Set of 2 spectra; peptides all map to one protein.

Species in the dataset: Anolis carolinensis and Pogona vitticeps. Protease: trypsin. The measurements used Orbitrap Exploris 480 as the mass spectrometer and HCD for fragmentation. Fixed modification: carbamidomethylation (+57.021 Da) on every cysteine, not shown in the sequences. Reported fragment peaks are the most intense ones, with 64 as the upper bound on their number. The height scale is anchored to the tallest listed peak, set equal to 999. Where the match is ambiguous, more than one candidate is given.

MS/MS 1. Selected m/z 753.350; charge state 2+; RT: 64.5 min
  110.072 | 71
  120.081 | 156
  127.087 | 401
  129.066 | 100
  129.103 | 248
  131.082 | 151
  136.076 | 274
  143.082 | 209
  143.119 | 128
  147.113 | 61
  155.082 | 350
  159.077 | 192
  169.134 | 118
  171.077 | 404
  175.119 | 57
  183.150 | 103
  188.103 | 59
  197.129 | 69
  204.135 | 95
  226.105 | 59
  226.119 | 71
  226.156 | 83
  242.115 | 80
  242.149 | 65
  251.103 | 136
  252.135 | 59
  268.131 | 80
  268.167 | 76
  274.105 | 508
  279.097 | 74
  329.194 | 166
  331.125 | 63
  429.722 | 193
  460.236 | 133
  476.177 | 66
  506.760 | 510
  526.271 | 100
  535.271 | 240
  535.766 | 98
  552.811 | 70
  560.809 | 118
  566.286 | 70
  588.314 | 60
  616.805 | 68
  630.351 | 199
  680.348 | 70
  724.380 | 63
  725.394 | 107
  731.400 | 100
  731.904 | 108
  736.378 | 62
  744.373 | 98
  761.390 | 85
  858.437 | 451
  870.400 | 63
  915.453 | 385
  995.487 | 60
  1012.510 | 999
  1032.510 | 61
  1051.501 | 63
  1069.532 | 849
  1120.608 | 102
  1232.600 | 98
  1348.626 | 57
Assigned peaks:
mz,ion
175.119,y1+ +R
329.194,y3+ +GP
460.236,y4+ +M
761.390,y7+ +MGI
858.437,y8+ +P
429.722,y8++
915.453,y9+ +G
1012.510,y10+ +P
506.760,y10++
1069.532,y11+ +G
535.271,y11++
1232.600,y12+ +Y
616.805,y12++
159.077,b2+ +SA
274.105,b3+ +D
995.487,y10-NH3+
476.177,b5-H2O+
131.082,a2+
127.087,int(GP-CO)
155.082,int(GP)
251.103,int(DY-CO)
252.135,int(PGP)
279.097,int(DY)
136.076,Imm-Y
Putative peptide: SADYGPGPMGIMGPR
P(correct): 99%
Could also be: none in contention

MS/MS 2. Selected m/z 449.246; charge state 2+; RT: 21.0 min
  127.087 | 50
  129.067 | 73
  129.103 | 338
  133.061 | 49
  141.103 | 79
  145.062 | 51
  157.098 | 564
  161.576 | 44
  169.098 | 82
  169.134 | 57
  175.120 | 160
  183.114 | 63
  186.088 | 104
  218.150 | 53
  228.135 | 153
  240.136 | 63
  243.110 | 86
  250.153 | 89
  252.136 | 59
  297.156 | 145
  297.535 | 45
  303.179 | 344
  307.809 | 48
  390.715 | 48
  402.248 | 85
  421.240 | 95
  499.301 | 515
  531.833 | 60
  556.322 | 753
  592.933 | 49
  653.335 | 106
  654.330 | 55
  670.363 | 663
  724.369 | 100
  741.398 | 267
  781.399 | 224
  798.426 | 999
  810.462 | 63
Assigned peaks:
mz,ion
175.120,y1+ +R
303.179,y3+ +GA
402.248,y4+ +V
499.301,y5+ +P
250.153,y5++
556.322,y6+ +G
670.363,y7+ +N
741.398,y8+ +A
798.426,y9+ +G
157.098,b2+ +VG
228.135,b3+ +A
653.335,y7-NH3+
724.369,y8-NH3+
781.399,y9-NH3+
129.103,a2+
129.067,int(GA)
186.088,int(AN)
243.110,int(GAN)
Putative peptide: VGANGPVGAR
P(correct): 90%
Could also be: none in contention

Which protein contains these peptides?
Collagen alpha-2(I) chain (COL1A2, A0ABM5GML4, Pogona vitticeps).

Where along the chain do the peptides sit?
SADYGPGPMGIMGPR (66-80), VGANGPVGAR (206-215).

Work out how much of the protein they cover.
Residues covered: 25; residues in the protein: 1345; coverage: 2%.